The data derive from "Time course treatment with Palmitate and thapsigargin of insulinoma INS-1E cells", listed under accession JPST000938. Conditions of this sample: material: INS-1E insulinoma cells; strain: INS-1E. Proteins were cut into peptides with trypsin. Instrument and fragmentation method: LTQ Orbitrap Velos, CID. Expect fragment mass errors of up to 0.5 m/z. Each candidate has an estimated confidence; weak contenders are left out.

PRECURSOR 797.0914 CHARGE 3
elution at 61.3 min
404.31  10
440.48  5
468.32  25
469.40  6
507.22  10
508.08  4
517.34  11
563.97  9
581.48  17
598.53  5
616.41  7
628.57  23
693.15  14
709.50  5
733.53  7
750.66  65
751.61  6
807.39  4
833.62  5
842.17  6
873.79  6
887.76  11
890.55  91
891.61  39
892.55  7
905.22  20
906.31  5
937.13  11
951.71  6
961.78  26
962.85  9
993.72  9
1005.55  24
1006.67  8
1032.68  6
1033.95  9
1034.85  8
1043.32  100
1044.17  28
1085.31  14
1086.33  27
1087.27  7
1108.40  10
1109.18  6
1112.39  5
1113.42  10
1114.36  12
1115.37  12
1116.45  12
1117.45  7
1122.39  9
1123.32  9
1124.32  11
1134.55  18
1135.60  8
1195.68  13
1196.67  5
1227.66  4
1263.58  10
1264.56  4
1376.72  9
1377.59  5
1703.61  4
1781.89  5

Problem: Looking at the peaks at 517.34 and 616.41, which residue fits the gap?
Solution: Subtraction gives 99.07, which matches the residue mass of valine (V) (99.07).

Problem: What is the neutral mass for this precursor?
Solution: 2388.252 Da [(m/z − 1.00728) × 3].

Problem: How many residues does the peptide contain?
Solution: A total of 16 residues.

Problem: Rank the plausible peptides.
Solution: [iTRAQ8plex]-YIK[iTRAQ8plex]LEEDGGC[Carbamidomethyl]VIGGDR
Confidence in the match: 99%

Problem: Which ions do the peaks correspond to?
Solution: y4 = 404.31, y5 = 517.34, y6 = 616.41, y8 = 833.62, y9 = 890.55, y10 = 1005.55, y11 = 1134.55, y12 = 1263.58, y13 = 1376.72, y14 2+ = 905.22, y15 2+ = 961.78, b1 = 468.32, b2 = 581.48, b4 2+ = 563.97, b5 2+ = 628.57, b6 2+ = 693.15, b7 2+ = 750.66, b9 2+ = 807.39, b10 2+ = 887.76, b11 2+ = 937.13, b12 2+ = 993.72, b15 2+ = 1108.40, y6-H2O = 598.53, a1 = 440.48, b1 isotope = 469.40, y9 isotope = 891.61, y10 isotope = 1006.67, y11 isotope = 1135.60, y12 isotope = 1264.56, y13 isotope = 1377.59

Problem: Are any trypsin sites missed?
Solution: Count: 1. Location: after K3.

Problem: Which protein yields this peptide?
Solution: Deubiquitinating protein VCPIP1 (Vcpip1, Q8CF97, Rattus norvegicus), residues 387 to 402.